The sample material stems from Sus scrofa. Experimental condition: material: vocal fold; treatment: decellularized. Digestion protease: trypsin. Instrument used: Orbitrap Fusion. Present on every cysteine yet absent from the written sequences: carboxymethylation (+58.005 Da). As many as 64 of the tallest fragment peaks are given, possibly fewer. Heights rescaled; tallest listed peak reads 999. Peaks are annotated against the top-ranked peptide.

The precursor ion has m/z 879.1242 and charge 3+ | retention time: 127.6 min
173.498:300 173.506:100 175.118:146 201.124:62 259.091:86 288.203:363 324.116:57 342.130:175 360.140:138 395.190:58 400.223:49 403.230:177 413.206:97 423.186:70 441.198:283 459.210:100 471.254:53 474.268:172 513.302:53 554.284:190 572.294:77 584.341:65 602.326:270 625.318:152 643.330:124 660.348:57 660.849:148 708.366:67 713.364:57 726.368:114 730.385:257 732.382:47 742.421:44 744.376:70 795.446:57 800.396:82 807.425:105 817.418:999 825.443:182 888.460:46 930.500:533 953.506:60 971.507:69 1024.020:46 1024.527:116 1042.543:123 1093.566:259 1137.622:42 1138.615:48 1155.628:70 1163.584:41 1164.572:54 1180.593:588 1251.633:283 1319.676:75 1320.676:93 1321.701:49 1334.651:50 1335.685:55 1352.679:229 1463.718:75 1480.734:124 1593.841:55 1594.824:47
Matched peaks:
175.118  y1
201.124  internal TV
259.091  b2
288.203  y2
342.130  b3-18
360.140  b3
400.223  internal ATVQ
403.230  y3
423.186  internal TASY
441.198  b4-18
459.210  b4
474.268  y4
554.284  b5-18
572.294  b5
602.326  y5
625.318  b6-18
643.330  b6
713.364  y6-17
726.368  b7-18
730.385  y6
744.376  b7
800.396  y7-17
817.418  y7
825.443  b8-18
930.500  y8
971.507  b9
1024.020  y19-17(2+)
1024.527  b10-18
1042.543  b10
1093.566  y9
1137.622  b11-18
1138.615  y21(2+)
1155.628  b11
1180.593  y10
1251.633  y11
1352.679  y12
1463.718  y13-17
1480.734  y13
First choice: EETVLATVQALQTASYLSQQADLR, 99%
Modified residues: none | Molecular formula: C113H187N31O41 | Precursor mass error: +0.3 ppm | Explained intensity: 78% | Bonds covered: 21 of 23 | Observed mass: 2634.351 Da | Residues the ladder does not order: V8-Q9